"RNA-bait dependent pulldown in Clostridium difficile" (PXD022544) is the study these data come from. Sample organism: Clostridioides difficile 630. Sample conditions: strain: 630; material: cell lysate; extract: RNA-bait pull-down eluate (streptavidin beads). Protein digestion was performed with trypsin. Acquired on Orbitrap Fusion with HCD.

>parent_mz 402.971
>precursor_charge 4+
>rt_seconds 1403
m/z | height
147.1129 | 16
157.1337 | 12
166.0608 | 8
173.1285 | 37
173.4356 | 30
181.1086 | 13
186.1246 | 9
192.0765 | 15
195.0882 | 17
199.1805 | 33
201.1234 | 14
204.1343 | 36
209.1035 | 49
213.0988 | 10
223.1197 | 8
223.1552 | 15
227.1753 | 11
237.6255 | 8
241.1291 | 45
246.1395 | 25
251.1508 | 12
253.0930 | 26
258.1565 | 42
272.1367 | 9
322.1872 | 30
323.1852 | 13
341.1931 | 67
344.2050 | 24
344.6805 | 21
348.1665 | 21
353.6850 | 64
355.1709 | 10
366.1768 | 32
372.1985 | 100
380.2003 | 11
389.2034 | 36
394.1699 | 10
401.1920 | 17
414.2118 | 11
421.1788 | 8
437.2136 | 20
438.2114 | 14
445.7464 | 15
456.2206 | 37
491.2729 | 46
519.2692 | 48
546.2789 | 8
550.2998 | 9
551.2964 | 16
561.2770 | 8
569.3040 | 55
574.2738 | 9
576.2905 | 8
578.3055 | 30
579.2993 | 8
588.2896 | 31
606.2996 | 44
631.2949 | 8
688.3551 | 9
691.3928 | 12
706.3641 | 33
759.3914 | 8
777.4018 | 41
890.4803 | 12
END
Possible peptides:
* TRNFSIIAHIDHGK 0.99
Modifications: none | Elemental formula: C71H113N23O20 | Bond coverage: 12 of 13 | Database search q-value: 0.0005 | Source protein: Elongation factor 4 (lepA, Q182F4) | Protein positions: 8-21 | Measured neutral mass: 1607.855 Da | Residues whose order the peaks leave open: T1-R2
Explained peaks: 147.1129 is y1, 173.1285 is SI-CO internal, 181.1086 is AH-CO internal, 186.1246 is y2-H2O, 195.0882 is HG internal, 199.1805 is II-CO internal, 201.1234 is SI internal, 204.1343 is y2, 209.1035 is AH internal, 223.1552 is HI-CO internal, 227.1753 is II internal, 241.1291 is b2-NH3, 251.1508 is HI internal, 253.0930 is DH internal, 258.1565 is b2, 322.1872 is IAH internal, 323.1852 is y3-H2O, 341.1931 is y3, 344.2050 is a3, 344.6805 is y6-H2O 2+, 353.6850 is y6 2+, 355.1709 is b3-NH3, 366.1768 is HID internal, 372.1985 is b3, 380.2003 is y7-H2O 2+, 389.2034 is y7 2+, 437.2136 is AHID internal, 438.2114 is y4-H2O, 445.7464 is y8 2+, 456.2206 is y4, 491.2729 is a4, 519.2692 is b4, 551.2964 is y5-H2O, 569.3040 is y5, 578.3055 is a5, 588.2896 is b5-H2O, 606.2996 is b5, 688.3551 is y6-H2O, 706.3641 is y6, 759.3914 is y7-H2O, 777.4018 is y7, 890.4803 is y8